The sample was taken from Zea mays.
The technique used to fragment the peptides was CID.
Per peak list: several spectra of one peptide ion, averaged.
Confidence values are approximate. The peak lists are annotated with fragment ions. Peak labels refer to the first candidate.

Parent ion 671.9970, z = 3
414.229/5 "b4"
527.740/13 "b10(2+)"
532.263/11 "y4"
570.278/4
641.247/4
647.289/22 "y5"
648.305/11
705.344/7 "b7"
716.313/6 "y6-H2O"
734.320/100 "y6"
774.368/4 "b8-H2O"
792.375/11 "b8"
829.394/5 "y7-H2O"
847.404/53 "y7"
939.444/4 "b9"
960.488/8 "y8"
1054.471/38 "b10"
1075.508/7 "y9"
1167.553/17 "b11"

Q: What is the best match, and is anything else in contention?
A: KEGVSFGSFDILSDEEVR (confident)